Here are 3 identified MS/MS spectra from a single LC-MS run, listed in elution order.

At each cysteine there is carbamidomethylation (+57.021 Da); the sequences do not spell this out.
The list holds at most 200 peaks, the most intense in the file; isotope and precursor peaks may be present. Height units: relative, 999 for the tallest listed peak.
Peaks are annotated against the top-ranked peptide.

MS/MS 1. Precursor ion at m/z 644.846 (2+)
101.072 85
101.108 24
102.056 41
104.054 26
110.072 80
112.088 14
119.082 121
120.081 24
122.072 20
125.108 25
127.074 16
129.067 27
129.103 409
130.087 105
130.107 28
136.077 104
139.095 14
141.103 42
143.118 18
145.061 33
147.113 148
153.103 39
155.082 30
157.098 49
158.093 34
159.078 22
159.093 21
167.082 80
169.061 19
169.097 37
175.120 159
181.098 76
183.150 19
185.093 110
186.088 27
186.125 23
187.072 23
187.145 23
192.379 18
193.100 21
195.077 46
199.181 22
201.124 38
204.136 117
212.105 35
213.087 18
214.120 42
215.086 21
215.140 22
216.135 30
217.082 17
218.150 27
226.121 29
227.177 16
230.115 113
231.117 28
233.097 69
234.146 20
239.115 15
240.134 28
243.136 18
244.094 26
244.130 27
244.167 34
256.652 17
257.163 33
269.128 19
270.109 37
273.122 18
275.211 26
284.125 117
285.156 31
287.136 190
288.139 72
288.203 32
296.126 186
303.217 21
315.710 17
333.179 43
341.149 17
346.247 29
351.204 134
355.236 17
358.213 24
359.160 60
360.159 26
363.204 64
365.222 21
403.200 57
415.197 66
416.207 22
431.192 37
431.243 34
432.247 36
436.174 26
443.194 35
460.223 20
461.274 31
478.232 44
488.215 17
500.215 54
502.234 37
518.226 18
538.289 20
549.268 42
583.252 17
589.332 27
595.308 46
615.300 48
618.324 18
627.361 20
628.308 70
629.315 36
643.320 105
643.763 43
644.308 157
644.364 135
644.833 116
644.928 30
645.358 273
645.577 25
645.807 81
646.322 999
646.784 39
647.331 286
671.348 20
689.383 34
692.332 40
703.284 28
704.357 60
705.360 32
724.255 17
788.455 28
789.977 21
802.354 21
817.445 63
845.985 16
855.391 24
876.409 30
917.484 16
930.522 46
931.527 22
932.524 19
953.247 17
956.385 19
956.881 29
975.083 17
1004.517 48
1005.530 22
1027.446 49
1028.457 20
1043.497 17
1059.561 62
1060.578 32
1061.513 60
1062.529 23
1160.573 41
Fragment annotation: immonium Q (101.072) | immonium K (101.108) | immonium E (102.056) | y1-H2O (129.103) | y1-NH3 (130.087) | y1-H2O isotope (130.107) | y1 (147.113) | y2-NH3 (201.124) | b2-H2O (212.105) | b2-NH3 (213.087) | y2 (218.150) | b2 (230.115) | b2 isotope (231.117) | b3-H2O (341.149) | y3 (346.247) | b3 (359.160) | y4 (461.274) | y5 (589.332) | y6 (704.357) | y6 isotope (705.360) | y7 (817.445) | y8 (930.522) | y8 isotope (931.527) | y8 2nd isotope (932.524) | y9 (1059.561)
Interpretation: TQELIDQDKAK
Match confidence: 99%
Other contenders: n/a
Theoretical neutral mass: 1287.6670 Da; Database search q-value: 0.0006; Protein's organism: Candida albicans

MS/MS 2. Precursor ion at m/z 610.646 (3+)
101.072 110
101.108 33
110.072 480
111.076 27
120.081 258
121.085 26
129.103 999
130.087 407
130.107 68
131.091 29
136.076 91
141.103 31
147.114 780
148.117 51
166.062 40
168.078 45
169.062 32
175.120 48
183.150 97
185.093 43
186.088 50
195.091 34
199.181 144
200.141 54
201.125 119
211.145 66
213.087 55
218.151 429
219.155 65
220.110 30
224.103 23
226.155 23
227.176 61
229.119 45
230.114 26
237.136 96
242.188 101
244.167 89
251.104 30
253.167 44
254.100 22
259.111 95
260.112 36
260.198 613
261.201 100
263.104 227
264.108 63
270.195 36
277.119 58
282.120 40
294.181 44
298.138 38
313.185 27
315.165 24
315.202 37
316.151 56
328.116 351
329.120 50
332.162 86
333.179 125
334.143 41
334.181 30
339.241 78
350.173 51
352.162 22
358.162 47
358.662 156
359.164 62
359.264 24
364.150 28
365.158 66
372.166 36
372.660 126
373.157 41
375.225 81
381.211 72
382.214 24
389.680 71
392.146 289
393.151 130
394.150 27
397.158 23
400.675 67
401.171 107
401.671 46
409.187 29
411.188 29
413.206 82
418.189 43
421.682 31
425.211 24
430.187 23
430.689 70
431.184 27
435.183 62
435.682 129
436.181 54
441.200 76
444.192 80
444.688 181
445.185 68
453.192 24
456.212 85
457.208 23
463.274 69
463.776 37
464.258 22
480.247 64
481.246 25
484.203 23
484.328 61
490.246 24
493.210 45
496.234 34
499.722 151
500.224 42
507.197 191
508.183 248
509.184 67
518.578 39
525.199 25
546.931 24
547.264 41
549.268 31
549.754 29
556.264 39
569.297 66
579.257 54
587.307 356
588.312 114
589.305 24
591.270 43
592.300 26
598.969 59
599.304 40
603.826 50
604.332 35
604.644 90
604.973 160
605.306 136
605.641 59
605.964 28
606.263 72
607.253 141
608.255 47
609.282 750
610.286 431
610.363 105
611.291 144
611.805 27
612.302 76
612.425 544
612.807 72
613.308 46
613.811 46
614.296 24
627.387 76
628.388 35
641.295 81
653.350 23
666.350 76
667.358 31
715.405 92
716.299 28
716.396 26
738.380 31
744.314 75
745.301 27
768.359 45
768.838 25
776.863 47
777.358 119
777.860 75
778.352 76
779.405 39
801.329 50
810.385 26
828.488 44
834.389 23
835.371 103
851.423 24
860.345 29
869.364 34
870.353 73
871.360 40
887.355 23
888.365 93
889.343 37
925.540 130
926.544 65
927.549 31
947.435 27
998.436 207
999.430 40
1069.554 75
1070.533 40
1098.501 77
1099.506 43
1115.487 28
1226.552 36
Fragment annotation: a1 (101.072) | immonium K (101.108) | immonium H (110.072) | immonium H isotope (111.076) | y1-H2O (129.103) | y1-NH3 (130.087) | y1-H2O isotope (130.107) | y1-NH3 isotope (131.091) | y1 (147.114) | y1 isotope (148.117) | b2-H2O (168.078) | b2-NH3 (169.062) | internal PL-CO (183.150) | internal SP (185.093) | b2 (186.088) | internal HG (195.091) | internal DI-CO (201.125) | internal PL (211.145) | internal PD (213.087) | internal KP (226.155) | internal DI (229.119) | internal VH (237.136) | y2-H2O (242.188) | b5-H2O^2 (254.100) | y2 (260.198) | y2 isotope (261.201) | b5^2 (263.104) | internal GSH-H2O (264.108) | internal GSH (282.120) | internal PDD (328.116) | internal PDD isotope (329.120) | internal PLK (339.241) | internal HDV (352.162) | b7-H2O^2 (372.166) | b7-NH3^2 (372.660) | y3 (375.225) | b8-H2O^2 (400.675) | b8-NH3^2 (401.171) | b8-NH3^2 isotope (401.671) | internal DVHG (409.187) | internal PDDI (441.200) | b9-H2O^2 (444.192) | b9-NH3^2 (444.688) | internal KPDD (456.212) | y8^2 (463.274) | y8^2 isotope (463.776) | b10-NH3^2 (493.210) | b5-H2O (507.197) | b5-NH3 (508.183) | b5-NH3 isotope (509.184) | b11-H2O^2 (549.268) | b11-NH3^2 (549.754) | y5-H2O (569.297) | y5 (587.307) | y5 isotope (588.312) | y11^2 (603.826) | y11^2 isotope (604.332) | prec-H2O^3 (604.644) | prec-NH3^3 (604.973) | prec-NH3^3 isotope (605.306) | prec-NH3^3 2nd isotope (605.641) | b6-H2O (606.263) | b6-NH3 (607.253) | b6-NH3 isotope (608.255) | internal PLKPDD (666.350) | internal PLKPDD isotope (667.358) | y6 (715.405) | b7-NH3 (744.314) | b15-H2O^2 (776.863) | b15-NH3^2 (777.358) | b15-NH3^2 isotope (777.860) | y14^2 (779.405) | b8-NH3 (801.329) | y7 (828.488) | b9-NH3 (888.365) | y8 (925.540) | y8 isotope (926.544) | y8 2nd isotope (927.549) | b11-NH3 (1098.501) | b11-NH3 isotope (1099.506)
Interpretation: QGSHDVHGSPLKPDDIK
Match confidence: 99%
Other contenders: n/a
Theoretical neutral mass: 1828.9068 Da; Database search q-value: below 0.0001

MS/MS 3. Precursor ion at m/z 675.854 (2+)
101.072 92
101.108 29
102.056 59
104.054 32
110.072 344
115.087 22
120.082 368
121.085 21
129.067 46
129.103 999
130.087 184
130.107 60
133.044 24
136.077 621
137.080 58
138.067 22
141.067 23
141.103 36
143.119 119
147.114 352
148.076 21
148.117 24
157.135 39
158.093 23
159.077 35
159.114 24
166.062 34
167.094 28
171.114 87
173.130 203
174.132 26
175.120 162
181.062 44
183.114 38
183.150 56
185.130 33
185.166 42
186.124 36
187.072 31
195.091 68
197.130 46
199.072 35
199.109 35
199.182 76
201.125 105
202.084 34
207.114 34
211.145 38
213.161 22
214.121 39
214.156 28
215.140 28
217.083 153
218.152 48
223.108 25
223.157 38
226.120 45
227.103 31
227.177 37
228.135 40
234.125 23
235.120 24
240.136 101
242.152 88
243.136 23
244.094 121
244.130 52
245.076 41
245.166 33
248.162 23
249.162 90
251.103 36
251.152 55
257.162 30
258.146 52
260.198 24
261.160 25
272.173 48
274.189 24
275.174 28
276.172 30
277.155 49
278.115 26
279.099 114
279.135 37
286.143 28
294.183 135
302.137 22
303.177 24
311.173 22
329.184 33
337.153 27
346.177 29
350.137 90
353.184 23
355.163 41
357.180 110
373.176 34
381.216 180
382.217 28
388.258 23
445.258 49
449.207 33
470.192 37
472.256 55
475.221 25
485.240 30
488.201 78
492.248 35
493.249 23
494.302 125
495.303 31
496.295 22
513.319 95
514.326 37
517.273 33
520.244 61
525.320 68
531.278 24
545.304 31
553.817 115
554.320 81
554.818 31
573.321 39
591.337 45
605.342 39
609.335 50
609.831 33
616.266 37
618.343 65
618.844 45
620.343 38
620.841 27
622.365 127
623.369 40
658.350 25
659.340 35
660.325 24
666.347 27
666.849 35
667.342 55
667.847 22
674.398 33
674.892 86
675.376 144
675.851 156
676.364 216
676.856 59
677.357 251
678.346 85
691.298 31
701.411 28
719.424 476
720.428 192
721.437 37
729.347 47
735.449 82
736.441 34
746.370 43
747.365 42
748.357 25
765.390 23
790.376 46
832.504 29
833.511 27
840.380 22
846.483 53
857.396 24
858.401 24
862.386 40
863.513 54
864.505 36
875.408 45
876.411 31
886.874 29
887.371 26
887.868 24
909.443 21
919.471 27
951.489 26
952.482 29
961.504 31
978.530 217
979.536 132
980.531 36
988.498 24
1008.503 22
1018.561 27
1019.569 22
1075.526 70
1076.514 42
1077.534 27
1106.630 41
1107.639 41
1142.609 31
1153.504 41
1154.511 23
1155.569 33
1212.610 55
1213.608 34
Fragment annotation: immonium Q (101.072) | immonium K (101.108) | immonium E (102.056) | immonium F (120.082) | immonium F isotope (121.085) | y1-H2O (129.103) | y1-NH3 (130.087) | y1-H2O isotope (130.107) | y1 (147.114) | y1 isotope (148.117) | a2 (217.083) | b2 (245.076) | y2-H2O (276.172) | y2-NH3 (277.155) | y2 (294.183) | y5-NH3^2 (303.177) | internal QLS-H2O (311.173) | internal QLS (329.184) | b3-H2O (355.163) | internal DQL (357.180) | b3 (373.176) | y3 (381.216) | y3 isotope (382.217) | b4-H2O (470.192) | internal DQLQ (485.240) | b4 (488.201) | y4 (494.302) | y4 isotope (495.303) | y9-NH3^2 (545.304) | y9^2 (553.817) | y9^2 isotope (554.320) | y9^2 2nd isotope (554.818) | y5-NH3 (605.342) | y10-H2O^2 (609.335) | y10-H2O^2 isotope (609.831) | b5 (616.266) | y10^2 (618.343) | y10^2 isotope (618.844) | y5 (622.365) | y5 isotope (623.369) | prec-H2O^2 (666.849) | prec-NH3^2 (667.342) | prec-NH3^2 isotope (667.847) | prec^2 (675.851) | b6 (729.347) | y6 (735.449) | b7-NH3 (840.380) | y7-NH3 (846.483) | b7 (857.396) | b7 isotope (858.401) | y7 (863.513) | b8-H2O (952.482) | y8-NH3 (961.504) | y8 (978.530) | y8 isotope (979.536) | y8 2nd isotope (980.531) | y9 (1106.630) | y9 isotope (1107.639)
Interpretation: DEKDQLQLSFK
Match confidence: 99%
Other contenders: n/a
Theoretical neutral mass: 1349.6827 Da; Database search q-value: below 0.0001; Protein's organism: Candida albicans
Looks chimeric with: GLYDAIPPHLQK [z=2] - b2 (171.114) | y2 (275.174) | y3 (388.258) | b4 (449.207) | b5 (520.244) | y4 (525.320) | y6 (719.424)

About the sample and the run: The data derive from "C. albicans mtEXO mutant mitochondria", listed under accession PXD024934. Taxon: Candida albicans. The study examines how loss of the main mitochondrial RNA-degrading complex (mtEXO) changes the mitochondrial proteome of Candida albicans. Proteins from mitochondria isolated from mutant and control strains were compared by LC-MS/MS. Recorded for this sample: material: isolated mitochondria; extract: FASP trypsin digest. Enzymatic digestion was performed using trypsin. The mass spectrometer used was LTQ Orbitrap Elite, with HCD as the fragmentation method.